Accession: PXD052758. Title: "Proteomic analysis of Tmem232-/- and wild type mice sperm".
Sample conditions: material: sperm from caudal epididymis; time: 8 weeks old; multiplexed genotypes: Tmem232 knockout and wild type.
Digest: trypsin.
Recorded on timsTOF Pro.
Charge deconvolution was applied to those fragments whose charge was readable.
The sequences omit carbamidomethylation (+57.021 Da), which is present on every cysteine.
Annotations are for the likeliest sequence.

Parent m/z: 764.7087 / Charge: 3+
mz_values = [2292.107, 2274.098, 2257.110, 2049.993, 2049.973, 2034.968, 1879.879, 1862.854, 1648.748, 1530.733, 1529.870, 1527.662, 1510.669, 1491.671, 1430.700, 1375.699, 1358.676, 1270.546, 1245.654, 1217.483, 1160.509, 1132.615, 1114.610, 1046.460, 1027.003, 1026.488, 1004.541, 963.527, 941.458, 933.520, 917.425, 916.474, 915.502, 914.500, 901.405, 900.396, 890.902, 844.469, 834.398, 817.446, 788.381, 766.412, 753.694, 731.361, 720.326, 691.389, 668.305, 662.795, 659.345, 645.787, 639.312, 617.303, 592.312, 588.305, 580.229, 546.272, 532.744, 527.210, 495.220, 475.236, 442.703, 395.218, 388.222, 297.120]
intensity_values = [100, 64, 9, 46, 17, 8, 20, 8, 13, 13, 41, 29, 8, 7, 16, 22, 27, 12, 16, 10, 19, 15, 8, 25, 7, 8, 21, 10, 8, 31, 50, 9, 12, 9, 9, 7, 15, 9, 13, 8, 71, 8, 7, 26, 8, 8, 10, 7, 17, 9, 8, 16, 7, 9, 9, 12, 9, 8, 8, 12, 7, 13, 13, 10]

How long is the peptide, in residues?
The peptide is 21 residues long.

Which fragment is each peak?
- y3, 475.236
- y4, 546.272
- y6, 731.361
- y7, 788.381
- y16^2, 890.902
- y8-NH3, 900.396
- b9-H2O, 915.502
- b9-NH3, 916.474
- y8, 917.425
- b9, 933.520
- b10, 1004.541
- y9, 1046.460
- b11-H2O, 1114.610
- b11, 1132.615
- y10, 1160.509
- y11-H2O, 1270.546
- b13-NH3, 1358.676
- b13, 1375.699
- y15-H2O, 1648.748
- y17-NH3, 1862.854
- y17, 1879.879
- y19, 2049.993
- precursor, 2292.107

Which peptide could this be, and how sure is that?
ELGLVNHAVAQNEEGNAAYHR
Confidence in the match: 99%

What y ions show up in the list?
y3, y4, y6, y7, y8, y9, y10, y16, y17 and y19.